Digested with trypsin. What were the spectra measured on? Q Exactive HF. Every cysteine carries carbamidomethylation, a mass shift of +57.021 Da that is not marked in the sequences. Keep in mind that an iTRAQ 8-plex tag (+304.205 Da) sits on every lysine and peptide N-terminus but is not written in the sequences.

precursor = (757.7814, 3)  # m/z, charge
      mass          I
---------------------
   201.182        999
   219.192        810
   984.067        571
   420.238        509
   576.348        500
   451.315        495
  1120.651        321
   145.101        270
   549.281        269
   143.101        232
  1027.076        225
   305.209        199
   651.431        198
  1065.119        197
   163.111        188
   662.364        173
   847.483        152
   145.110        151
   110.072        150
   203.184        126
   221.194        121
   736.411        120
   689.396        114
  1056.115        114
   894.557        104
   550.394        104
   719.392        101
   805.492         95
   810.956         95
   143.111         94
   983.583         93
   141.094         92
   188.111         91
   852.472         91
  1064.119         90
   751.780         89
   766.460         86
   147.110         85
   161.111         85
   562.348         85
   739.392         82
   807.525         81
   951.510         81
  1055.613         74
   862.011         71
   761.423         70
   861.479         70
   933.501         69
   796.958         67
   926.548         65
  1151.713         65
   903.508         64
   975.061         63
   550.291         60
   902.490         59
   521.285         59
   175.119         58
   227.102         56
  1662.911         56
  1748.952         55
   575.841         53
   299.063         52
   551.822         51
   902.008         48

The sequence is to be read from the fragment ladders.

The precursor, m/z 757.7814 with charge state 3+, has neutral mass 2270.322 Da.

y ladder from the C-terminus, baseline water + proton = 19.018:
y1 451.315: +432.297 = K(+304.21)
y2 550.394: +99.079 = V
y3 651.431: +101.037 = T
y(n) 807.525: +156.094 = a gap that fits R, or G + V (order open)
y(n) 894.557: +87.032 = S
y(n) 1120.651: +226.094 = a gap that fits E + P (order open)
Last y -> MH+ (whole peptide): 1150.68 = a gap that this step does not resolve

b series, N-terminal residue first, counted from a proton (1.007):
b1 420.238: +419.231 = D with the terminal +304.21
b2 549.281: +129.043 = E
b3 662.364: +113.083 = L/I
b4 719.392: +57.028 = G

From b 719.392, y 1120.651 and the neutral mass: 432.29 = K(+304.21)

Reading, N- to C-terminus: DELGK[226.094]S[156.094]TVK (unresolved stretches are given as masses). Leu and Ile weigh the same, so both are written L.

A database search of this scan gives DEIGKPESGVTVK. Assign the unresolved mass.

PE weighs 226.095, for the gap of 226.094.
GV weighs 156.090, for the gap of 156.094.
Calculated mass 2270.325 Da; observed 2270.322 Da.

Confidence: near certain
Assignments: b1+ (420.238); b5++ (576.348); y1+ (451.315); y8+ (1120.651); b2+ (549.281); y3+ (651.431); b3+ (662.364); b7++ (689.396); y6+ (894.557); y2+ (550.394); b4+ (719.392); y10++ (805.492); b10++ (810.956); b11-H2O++ (852.472); parent-H2O+++ (751.780); y5+ (807.525); b9++ (761.423); b11++ (861.479); y12++ (926.548); b12-NH3++ (902.490); a2+ (521.285); y8-H2O++ (551.822); b12-H2O++ (902.008)